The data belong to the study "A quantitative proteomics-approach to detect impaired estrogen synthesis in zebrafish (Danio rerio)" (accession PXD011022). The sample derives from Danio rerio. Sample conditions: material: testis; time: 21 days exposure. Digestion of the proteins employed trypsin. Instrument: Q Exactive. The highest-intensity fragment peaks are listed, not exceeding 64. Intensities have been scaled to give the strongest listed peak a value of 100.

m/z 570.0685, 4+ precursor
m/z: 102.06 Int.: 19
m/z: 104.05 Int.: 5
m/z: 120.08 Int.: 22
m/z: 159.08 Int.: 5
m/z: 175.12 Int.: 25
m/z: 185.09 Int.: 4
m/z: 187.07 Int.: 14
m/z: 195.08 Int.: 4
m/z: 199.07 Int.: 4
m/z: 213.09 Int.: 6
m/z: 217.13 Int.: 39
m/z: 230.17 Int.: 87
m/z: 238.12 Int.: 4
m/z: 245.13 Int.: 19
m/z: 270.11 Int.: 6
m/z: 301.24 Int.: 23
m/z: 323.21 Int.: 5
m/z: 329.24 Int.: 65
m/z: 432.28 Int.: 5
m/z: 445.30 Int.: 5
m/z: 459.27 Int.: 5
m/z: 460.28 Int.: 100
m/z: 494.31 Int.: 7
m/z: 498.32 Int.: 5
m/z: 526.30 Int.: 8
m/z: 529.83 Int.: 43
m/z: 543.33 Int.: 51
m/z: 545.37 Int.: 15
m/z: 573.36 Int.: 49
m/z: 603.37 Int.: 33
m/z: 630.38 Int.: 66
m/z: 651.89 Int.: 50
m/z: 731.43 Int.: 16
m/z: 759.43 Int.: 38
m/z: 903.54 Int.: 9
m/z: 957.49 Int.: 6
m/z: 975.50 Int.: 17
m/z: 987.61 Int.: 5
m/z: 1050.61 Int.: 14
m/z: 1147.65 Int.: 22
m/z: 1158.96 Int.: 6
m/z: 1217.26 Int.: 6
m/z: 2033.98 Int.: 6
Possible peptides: {"[+229.1629]-VMLGETDPFASK[+229.1629]PGTIR": "99%"}
Mods: a TMT 6/10/11-plex tag on the N-terminus and a TMT 6/10/11-plex tag on K12 | Chemical formula: C96[13C]8H171N23[15N]2O29S | Theoretical neutral mass: 2276.2604 Da | Precursor error: -6.8 ppm | Matched intensity: 90% | Cleavages seen: 11 of 16 | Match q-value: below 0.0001 | Protein: Nucleoside diphosphate kinase (nme2b.2, Q7SXL4) | Protein positions: 90-106 | Species: Danio rerio | Order not fixed by the main ion series: T6-D7, S11-K12, P13-I16
Fragment matches:
- imm(E), 102.06
- imm(M), 104.05
- imm(F), 120.08
- internal-AS, 159.08
- y(1), 175.12
- internal-DP-CO, 185.09
- internal-GE, 187.07
- internal-DP, 213.09
- internal-PF-CO, 217.13
- tag ion, 230.17
- internal-PF, 245.13
- a(1), 301.24
- b(1), 329.24
- a(2), 432.28
- internal-SK[+229.1629], 445.30
- b(2), 460.28
- y(7)++, 494.31
- y(5)-NH3, 526.30
- y(8)++, 529.83
- y(5), 543.33
- a(3), 545.37
- b(3), 573.36
- y(9)++, 603.37
- b(4), 630.38
- y(10)++, 651.89
- a(5), 731.43
- b(5), 759.43
- b(7)-H2O, 957.49
- b(7), 975.50
- y(7), 987.61